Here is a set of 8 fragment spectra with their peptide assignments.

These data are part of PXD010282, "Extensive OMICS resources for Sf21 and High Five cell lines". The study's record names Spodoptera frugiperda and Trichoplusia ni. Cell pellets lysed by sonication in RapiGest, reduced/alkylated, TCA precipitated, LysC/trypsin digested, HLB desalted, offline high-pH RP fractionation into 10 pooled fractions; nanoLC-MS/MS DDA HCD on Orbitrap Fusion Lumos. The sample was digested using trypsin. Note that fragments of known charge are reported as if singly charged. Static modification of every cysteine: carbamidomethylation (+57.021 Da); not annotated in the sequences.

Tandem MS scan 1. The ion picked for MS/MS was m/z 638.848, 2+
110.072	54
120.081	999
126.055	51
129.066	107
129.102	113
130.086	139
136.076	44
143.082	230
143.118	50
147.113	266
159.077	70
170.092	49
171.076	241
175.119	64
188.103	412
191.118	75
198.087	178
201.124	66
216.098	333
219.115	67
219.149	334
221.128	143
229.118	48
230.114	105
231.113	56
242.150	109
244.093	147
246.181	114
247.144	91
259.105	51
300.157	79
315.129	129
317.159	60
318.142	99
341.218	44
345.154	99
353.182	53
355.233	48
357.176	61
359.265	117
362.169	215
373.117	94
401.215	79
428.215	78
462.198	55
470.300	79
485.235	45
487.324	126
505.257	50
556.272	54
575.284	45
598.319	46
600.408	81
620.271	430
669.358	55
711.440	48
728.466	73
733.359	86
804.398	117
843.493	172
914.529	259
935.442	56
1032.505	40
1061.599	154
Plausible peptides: {"NTFADQIQLVK": 0.99}
PTMs: none
Observed mass: 1275.681 Da
Order taken from the database: N1-T2
Peak assignments: 147.113 y1, 246.181 y2, 359.265 y3, 487.324 y4, 600.408 y5, 728.466 y6, 843.493 y7, 914.529 y8, 1061.599 y9, 216.098 b2, 129.102 y1-H2O, 130.086 y1-NH3, 470.300 y4-NH3, 711.440 y6-NH3, 198.087 b2-H2O, 345.154 b3-H2O, 188.103 a2, 242.150 internal QI, 244.093 internal DQ, 315.129 internal ADQ, 341.218 internal QLV, 355.233 internal IQL, 357.176 internal DQI, 428.215 internal ADQI, 462.198 internal FADQ, 485.235 internal DQIQ, 120.081 imm. F

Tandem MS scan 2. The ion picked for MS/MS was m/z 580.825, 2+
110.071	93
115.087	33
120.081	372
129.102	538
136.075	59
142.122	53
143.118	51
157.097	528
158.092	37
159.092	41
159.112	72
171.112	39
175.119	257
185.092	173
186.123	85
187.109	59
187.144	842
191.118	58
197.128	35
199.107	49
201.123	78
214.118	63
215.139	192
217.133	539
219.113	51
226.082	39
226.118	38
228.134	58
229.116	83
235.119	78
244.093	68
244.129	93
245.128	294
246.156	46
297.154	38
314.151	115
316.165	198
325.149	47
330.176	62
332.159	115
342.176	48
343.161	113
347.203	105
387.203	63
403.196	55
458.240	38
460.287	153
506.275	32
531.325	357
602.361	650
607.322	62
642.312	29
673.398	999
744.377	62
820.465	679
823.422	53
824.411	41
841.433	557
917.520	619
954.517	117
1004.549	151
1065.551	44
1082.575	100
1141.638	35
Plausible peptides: {"GVSPFAAALTAR": 0.99}
PTMs: none
Observed mass: 1159.635 Da
Order taken from the database: G1-V2
Peak assignments: 175.119 y1, 246.156 y2, 347.203 y3, 460.287 y4, 531.325 y5, 602.361 y6, 673.398 y7, 820.465 y8, 917.520 y9, 1004.549 y10, 157.097 b2, 244.129 b3, 158.092 y1-NH3, 330.176 y3-NH3, 226.118 b3-H2O, 129.102 a2, 159.112 internal VS-CO, 185.092 internal SP, 187.109 internal VS, 187.144 internal LT-CO, 191.118 internal FA-CO, 197.128 internal LT-H2O, 214.118 internal AAA, 215.139 internal LT, 217.133 internal PF-CO, 219.113 internal FA, 245.128 internal PF, 314.151 internal SPF-H2O, 316.165 internal PFA, 332.159 internal SPF, 387.203 internal PFAA, 403.196 internal SPFA, 458.240 internal PFAAA, 120.081 imm. F

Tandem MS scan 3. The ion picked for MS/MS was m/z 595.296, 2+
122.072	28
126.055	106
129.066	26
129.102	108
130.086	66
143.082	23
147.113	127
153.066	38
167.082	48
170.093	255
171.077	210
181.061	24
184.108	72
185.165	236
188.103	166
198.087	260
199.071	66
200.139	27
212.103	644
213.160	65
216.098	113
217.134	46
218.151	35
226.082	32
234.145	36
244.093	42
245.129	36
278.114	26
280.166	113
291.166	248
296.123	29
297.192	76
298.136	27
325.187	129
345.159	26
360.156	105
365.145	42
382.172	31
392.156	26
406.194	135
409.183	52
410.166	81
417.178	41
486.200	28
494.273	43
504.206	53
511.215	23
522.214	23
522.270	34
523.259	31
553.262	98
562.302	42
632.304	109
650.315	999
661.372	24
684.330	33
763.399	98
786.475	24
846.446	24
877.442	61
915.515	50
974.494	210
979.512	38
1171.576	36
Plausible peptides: {"QSPNIPFDGSK": 0.99}
PTMs: none
Observed mass: 1188.577 Da
Order taken from the database: Q1-S2
Peak assignments: 147.113 y1, 234.145 y2, 291.166 y3, 406.194 y4, 553.262 y5, 650.315 y6, 763.399 y7, 877.442 y8, 974.494 y9, 216.098 b2, 129.102 y1-H2O, 130.086 y1-NH3, 632.304 y6-H2O, 198.087 b2-H2O, 199.071 b2-NH3, 296.123 b3-NH3, 409.183 b4-H2O, 410.166 b4-NH3, 522.270 b5-H2O, 188.103 a2, 184.108 internal PN-CO, 212.103 internal PN, 217.134 internal PF-CO, 245.129 internal PF, 325.187 internal PNI, 360.156 internal PFD, 417.178 internal PFDG, 504.206 internal PFDGS

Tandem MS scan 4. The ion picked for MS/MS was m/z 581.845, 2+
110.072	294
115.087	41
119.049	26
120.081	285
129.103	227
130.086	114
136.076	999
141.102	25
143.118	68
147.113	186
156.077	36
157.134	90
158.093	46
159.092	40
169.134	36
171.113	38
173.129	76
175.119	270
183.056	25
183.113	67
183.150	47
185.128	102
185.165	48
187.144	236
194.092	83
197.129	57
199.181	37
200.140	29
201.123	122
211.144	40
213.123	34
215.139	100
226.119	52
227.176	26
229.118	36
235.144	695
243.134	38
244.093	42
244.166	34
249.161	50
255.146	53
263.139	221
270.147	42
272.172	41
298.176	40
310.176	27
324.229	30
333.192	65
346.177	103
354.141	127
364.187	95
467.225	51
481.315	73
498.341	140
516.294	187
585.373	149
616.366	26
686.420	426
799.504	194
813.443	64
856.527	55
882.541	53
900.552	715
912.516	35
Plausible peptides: {"YVTLTSPLLR": 0.99}
PTMs: none
Observed mass: 1161.675 Da
Order taken from the database: Y1-V2, P7-L9
Peak assignments: 175.119 y1, 498.341 y4, 585.373 y5, 686.420 y6, 799.504 y7, 900.552 y8, 263.139 b2, 364.187 b3, 158.093 y1-NH3, 481.315 y4-NH3, 882.541 y8-H2O, 346.177 b3-H2O, 235.144 a2, 173.129 internal VT-CO, 183.113 internal VT-H2O, 183.150 internal PL-CO, 187.144 internal TL-CO, 197.129 internal TL-H2O, 199.181 internal LL-CO, 201.123 internal VT, 211.144 internal PL, 215.139 internal TL, 227.176 internal LL, 298.176 internal SPL, 324.229 internal PLL, 136.076 imm. Y

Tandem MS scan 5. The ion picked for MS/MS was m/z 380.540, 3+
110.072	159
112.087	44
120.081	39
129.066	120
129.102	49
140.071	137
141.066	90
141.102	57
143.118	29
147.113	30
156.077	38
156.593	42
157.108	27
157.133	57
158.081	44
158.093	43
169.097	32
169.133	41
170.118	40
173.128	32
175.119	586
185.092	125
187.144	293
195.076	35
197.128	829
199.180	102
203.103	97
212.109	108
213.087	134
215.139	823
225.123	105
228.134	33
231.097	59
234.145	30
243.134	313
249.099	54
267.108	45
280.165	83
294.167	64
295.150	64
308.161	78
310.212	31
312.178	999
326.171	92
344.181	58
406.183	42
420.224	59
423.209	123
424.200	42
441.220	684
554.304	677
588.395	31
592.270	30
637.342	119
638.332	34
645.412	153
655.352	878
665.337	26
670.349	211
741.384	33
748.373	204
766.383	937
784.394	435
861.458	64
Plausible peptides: {"ELIETLEHR": 0.99}
PTMs: none
Observed mass: 1138.598 Da
Order taken from the database: E1-L2
Peak assignments: 175.119 y1, 312.178 y2, 156.593 y2²⁺, 441.220 y3, 554.304 y4, 655.352 y5, 784.394 y6, 243.134 b2, 157.108 y1-H2O, 158.093 y1-NH3, 294.167 y2-H2O, 295.150 y2-NH3, 423.209 y3-H2O, 212.109 y3-H2O²⁺, 637.342 y5-H2O, 638.332 y5-NH3, 766.383 y6-H2O, 225.123 b2-H2O, 215.139 a2, 203.103 internal ET-CO, 213.087 internal ET-H2O, 231.097 internal ET, 249.099 internal EH-H2O, 267.108 internal EH, 326.171 internal IET-H2O, 344.181 internal IET, 110.072 imm. H, 112.087 imm. R-NH3

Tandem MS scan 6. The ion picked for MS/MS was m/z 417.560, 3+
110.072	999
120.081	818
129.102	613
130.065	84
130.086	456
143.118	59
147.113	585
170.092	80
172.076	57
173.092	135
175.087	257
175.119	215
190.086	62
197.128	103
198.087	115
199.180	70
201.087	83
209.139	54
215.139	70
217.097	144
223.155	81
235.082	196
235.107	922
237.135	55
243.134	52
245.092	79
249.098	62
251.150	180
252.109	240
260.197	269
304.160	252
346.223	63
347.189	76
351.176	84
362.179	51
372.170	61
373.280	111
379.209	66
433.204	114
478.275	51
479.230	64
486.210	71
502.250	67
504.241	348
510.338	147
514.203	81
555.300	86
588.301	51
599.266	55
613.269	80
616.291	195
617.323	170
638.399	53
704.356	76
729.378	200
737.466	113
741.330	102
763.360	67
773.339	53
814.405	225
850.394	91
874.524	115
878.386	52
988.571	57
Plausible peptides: {"DFNHVQHLLK": 0.99}
PTMs: none
Observed mass: 1249.658 Da
Order taken from the database: D1-F2
Peak assignments: 147.113 y1, 260.197 y2, 373.280 y3, 510.338 y4, 638.399 y5, 737.466 y6, 874.524 y7, 988.571 y8, 514.203 b4, 613.269 b5, 741.330 b6, 878.386 b7, 129.102 y1-H2O, 130.086 y1-NH3, 245.092 b2-H2O, 235.107 a2, 486.210 a4, 850.394 a7, 209.139 internal HV-CO, 223.155 internal HL-CO, 237.135 internal HV, 251.150 internal HL, 252.109 internal NH, 351.176 internal NHV, 379.209 internal QHL, 478.275 internal VQHL, 502.250 internal HVQH, 110.072 imm. H, 120.081 imm. F

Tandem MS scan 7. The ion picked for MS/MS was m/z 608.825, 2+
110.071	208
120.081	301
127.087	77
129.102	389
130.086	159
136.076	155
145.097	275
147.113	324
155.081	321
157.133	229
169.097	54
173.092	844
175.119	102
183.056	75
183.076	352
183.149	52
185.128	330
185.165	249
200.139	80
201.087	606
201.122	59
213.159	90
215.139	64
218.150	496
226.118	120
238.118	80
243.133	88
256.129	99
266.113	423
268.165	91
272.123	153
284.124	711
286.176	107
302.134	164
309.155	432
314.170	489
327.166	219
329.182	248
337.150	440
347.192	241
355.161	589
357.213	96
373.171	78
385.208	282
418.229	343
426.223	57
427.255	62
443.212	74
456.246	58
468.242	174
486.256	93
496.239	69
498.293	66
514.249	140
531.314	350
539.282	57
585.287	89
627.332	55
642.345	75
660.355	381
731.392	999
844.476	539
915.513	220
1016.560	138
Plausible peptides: {"EATALAELAEAK": 0.99}
PTMs: none
Observed mass: 1215.635 Da
Order taken from the database: E1-A2
Peak assignments: 147.113 y1, 218.150 y2, 347.192 y3, 418.229 y4, 531.314 y5, 660.355 y6, 731.392 y7, 844.476 y8, 915.513 y9, 1016.560 y10, 201.087 b2, 302.134 b3, 373.171 b4, 486.256 b5, 129.102 y1-H2O, 130.086 y1-NH3, 200.139 y2-H2O, 201.122 y2-NH3, 329.182 y3-H2O, 642.345 y6-H2O, 183.076 b2-H2O, 284.124 b3-H2O, 355.161 b4-H2O, 468.242 b5-H2O, 539.282 b6-H2O, 173.092 a2, 157.133 internal AL-CO, 185.128 internal AL, 215.139 internal EL-CO, 243.133 internal EL, 268.165 internal TAL-H2O, 272.123 internal AEA, 286.176 internal TAL, 314.170 internal LAE, 357.213 internal ATAL, 385.208 internal ALAE, 427.255 internal LAEL, 443.212 internal ELAE

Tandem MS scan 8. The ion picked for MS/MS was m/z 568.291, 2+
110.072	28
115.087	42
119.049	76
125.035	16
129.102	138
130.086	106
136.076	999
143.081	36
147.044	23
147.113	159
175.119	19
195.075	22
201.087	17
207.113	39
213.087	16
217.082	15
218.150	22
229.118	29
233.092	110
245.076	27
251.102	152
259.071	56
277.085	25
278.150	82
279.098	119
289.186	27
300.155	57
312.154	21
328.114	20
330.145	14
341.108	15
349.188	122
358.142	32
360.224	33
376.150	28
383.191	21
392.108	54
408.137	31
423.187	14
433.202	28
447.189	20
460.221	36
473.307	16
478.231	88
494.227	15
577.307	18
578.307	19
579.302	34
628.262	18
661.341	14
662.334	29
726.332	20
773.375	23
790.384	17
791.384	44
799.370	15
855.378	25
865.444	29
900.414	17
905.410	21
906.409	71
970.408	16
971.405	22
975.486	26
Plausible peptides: {"AAQGGDYLAAAK": 0.99}
PTMs: none
Observed mass: 1134.567 Da
Order taken from the database: G4-Y7
Peak assignments: 147.113 y1, 218.150 y2, 289.186 y3, 360.224 y4, 473.307 y5, 865.444 y9, 143.081 b2, 129.102 y1-H2O, 130.086 y1-NH3, 975.486 y10-H2O, 900.414 b10-H2O, 115.087 a2, 251.102 internal DY-CO, 279.098 internal DY, 136.076 imm. Y